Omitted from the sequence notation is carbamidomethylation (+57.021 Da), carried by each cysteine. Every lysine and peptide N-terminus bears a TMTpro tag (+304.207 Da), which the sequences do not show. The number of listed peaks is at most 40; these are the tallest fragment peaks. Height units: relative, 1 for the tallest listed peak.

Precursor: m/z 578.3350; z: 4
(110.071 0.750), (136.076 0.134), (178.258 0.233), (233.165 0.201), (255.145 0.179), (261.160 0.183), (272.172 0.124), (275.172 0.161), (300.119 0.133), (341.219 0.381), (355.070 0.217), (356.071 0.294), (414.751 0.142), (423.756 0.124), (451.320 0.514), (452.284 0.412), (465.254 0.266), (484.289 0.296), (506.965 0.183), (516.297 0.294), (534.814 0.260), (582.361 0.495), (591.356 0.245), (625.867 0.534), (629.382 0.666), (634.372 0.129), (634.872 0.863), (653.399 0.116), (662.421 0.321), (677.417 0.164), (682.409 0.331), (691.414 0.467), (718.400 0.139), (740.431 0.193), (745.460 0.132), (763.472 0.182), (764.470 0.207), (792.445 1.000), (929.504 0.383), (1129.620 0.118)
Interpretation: DKDTLSIHYLMLPR
Conf.: high, 99%
Alternative assignments: -
Molecular formula: C92[13C]14H174N22[15N]4O28S
Mass error: +2.0 ppm
Matched intensity: 58%
Observed mass: 2309.311 Da
Order taken from the database: D1-D3, M11-L12, P13-R14
Labelled peaks:
(110.071 0.750) (imm(H)), (136.076 0.134) (imm(Y)), (178.258 0.233) (?), (233.165 0.201) (?), (255.145 0.179) (y2-NH3), (261.160 0.183) (?), (272.172 0.124) (y2), (275.172 0.161) (?), (300.119 0.133) (?), (341.219 0.381) (?), (355.070 0.217) (?), (356.071 0.294) (?), (414.751 0.142) (?), (423.756 0.124) (?), (451.320 0.514) (?), (452.284 0.412) (?), (465.254 0.266) (y7^2+), (484.289 0.296) (b3^2+), (506.965 0.183) (b8^3+), (516.297 0.294) (y4), (534.814 0.260) (b4^2+), (582.361 0.495) (?), (591.356 0.245) (b5^2+), (625.867 0.534) (b6-H2O^2+), (629.382 0.666) (y5), (634.372 0.129) (?), (634.872 0.863) (b6^2+), (653.399 0.116) (?), (662.421 0.321) (?), (677.417 0.164) (?), (682.409 0.331) (b7-H2O^2+), (691.414 0.467) (b7^2+), (718.400 0.139) (?), (740.431 0.193) (?), (745.460 0.132) (?), (763.472 0.182) (?), (764.470 0.207) (?), (792.445 1.000) (y6), (929.504 0.383) (y7), (1129.620 0.118) (y9)

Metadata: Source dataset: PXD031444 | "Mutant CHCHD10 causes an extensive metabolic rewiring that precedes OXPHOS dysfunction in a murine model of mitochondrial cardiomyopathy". Species: Mus musculus. Experimental condition: material: heart. Proteolysis: trypsin. The spectra come from Orbitrap Fusion Lumos, and fragmentation was by HCD.